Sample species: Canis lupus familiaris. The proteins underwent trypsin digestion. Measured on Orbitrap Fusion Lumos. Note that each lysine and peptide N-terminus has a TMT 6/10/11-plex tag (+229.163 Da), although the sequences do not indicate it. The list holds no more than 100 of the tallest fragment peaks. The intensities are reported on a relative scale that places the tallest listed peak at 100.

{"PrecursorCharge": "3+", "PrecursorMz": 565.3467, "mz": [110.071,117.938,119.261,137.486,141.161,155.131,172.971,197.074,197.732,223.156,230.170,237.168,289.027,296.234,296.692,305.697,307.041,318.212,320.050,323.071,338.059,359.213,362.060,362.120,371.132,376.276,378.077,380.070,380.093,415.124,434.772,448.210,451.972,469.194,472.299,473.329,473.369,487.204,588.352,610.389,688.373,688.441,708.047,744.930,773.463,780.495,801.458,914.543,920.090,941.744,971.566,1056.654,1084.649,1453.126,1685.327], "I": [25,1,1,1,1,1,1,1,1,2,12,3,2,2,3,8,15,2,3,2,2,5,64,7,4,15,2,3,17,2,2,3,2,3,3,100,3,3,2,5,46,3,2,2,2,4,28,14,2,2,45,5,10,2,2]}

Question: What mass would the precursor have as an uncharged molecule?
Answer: 1693.018 Da, where the mass equals 3 times (m/z − 1.00728).

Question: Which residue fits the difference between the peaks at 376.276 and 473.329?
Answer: The distance between the peaks is 97.053, which fits the residue mass of proline (P), 97.053.

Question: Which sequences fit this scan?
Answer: ELTDLLGLHPK
Probability: 99%

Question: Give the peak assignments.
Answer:
376.276  y(1)
473.329  y(2)
237.168  y(2)++
610.389  y(3)
305.697  y(3)++
780.495  y(5)
359.213  b(1)
472.299  b(2)
688.373  b(4)
801.458  b(5)
914.543  b(6)
971.566  b(7)
1084.649  b(8)
773.463  a(5)
1056.654  a(8)
110.071  imm(H)
230.170  intact tag